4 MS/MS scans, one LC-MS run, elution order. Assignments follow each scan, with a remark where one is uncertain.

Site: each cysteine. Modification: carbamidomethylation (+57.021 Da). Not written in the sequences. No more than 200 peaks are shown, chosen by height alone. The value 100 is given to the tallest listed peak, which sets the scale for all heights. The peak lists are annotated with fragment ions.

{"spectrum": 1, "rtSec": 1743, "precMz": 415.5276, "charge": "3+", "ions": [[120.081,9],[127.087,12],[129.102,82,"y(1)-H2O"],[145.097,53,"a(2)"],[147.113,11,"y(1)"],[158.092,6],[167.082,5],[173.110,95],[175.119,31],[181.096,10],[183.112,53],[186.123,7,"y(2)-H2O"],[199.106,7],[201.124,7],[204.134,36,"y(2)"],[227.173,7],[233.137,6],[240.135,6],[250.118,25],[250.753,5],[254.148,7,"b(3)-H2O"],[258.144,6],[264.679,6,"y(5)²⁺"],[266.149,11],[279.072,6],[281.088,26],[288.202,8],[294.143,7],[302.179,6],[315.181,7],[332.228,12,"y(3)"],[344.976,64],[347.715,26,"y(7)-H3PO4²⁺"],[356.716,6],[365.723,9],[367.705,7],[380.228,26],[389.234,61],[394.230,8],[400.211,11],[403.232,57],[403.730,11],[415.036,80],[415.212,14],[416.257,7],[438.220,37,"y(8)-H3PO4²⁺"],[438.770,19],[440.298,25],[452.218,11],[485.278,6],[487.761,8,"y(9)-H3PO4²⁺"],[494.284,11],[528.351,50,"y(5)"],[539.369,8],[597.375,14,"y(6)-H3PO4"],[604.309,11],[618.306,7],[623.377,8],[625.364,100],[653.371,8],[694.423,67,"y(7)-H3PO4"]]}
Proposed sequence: ATVT(ph)PS(ph)PVKGK 0.95
Calculated monoisotopic mass: 1243.5615 Da | Residues the ladder does not order: A1-S6, P7-V8

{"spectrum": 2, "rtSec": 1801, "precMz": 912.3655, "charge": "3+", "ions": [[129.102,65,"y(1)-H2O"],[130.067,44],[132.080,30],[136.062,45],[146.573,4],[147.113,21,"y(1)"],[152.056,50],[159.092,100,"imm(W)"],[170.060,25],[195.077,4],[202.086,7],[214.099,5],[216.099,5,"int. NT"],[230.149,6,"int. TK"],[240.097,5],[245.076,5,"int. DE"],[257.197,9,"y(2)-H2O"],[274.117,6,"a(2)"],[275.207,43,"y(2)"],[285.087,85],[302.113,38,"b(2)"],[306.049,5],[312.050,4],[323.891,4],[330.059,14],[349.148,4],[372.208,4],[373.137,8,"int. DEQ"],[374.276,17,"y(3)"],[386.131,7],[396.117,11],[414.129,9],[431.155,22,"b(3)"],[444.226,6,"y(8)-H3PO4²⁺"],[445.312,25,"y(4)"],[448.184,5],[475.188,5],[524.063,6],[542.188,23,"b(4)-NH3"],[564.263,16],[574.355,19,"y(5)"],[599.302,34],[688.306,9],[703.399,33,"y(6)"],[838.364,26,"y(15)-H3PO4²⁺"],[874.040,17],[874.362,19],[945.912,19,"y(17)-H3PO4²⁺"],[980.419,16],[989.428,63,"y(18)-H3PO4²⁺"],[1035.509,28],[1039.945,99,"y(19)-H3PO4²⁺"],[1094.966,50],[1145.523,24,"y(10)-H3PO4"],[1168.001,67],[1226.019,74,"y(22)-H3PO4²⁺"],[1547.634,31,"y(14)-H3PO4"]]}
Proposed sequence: WDEQTSNTKGDDDEES(ph)DEEAVKK 0.99
Calculated monoisotopic mass: 2734.0767 Da | Residues the ladder does not order: W1-D2, Q4-D17

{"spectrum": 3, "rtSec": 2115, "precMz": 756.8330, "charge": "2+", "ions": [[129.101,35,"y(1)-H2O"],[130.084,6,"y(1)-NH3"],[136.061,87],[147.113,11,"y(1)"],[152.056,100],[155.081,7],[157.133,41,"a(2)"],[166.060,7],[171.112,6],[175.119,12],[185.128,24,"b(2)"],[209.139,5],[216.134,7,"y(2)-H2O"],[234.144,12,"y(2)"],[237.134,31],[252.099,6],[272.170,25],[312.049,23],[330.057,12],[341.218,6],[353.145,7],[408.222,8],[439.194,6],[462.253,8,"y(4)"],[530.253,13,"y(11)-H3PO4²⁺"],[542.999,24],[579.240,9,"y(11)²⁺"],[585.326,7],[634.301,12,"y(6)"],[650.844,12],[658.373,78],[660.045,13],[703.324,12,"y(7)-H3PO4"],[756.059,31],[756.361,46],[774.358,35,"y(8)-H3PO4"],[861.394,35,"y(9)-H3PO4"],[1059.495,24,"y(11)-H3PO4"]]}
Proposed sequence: AINGPTSAS(ph)GDDISK 0.98
Calculated monoisotopic mass: 1511.6505 Da | Residues the ladder does not order: A1-I2, N3-G4, P5-S9, G10-D11, D12-I13

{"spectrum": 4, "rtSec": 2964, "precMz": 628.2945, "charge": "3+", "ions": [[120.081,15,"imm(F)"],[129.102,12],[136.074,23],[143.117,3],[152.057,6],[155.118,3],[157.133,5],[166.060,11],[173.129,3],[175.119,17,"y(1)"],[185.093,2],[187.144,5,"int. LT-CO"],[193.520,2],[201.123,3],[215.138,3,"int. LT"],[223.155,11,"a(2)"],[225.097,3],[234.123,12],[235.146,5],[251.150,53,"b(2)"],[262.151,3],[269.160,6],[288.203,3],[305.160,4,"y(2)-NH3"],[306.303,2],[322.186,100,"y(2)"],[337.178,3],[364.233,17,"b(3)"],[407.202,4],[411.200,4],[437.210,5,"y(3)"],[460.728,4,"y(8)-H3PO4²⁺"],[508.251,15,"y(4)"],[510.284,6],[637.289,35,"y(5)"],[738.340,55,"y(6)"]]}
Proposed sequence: LHLGTTQNS(ph)LTEADFR 0.70; LHLGTT(ph)QNSLTEADFR 0.15; LHLGT(ph)TQNSLTEADFR 0.10

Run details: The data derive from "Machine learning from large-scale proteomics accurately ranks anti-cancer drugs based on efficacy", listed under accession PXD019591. Organism of origin: Homo sapiens. Conditions of this sample: material: cancer cell line. Peptides were generated by digestion with trypsin. Mass spectrometer used: Q Exactive Plus.